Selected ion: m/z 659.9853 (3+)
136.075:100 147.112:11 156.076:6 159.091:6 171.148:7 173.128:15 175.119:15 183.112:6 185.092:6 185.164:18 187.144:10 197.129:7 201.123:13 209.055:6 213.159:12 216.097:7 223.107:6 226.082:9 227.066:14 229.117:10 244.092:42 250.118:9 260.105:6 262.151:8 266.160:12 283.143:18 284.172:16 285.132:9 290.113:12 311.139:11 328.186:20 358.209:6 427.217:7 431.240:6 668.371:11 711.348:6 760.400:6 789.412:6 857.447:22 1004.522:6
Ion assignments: 147.11 is y1, 284.17 is y2, 431.24 is y3, 760.40 is y6, 857.45 is y7, 1004.52 is y8, 244.09 is b2, 266.16 is y2-H2O, 328.19 is y5-H2O^2, 226.08 is b2-H2O, 227.07 is b2-NH3, 216.10 is a2, 173.13 is internal SL-CO, 183.11 is internal SL-H2O, 185.09 is internal PS, 201.12 is internal SL, 283.14 is internal YF-CO, 285.13 is internal FH, 311.14 is internal YF, 427.22 is internal PSLE, 711.35 is internal PSLEFH, 136.08 is Y immonium
Peptide: DQIGSYFYFPSLEFHK, strong, 90%
Molecular formula: C96H128N20O26
Monoisotopic mass: 1976.9309 Da
Matched intensity: 69%
Bonds covered: 7 of 15
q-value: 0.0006
Observed mass: 1976.934 Da

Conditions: Enzyme: trypsin. Peptide fragmentation: HCD.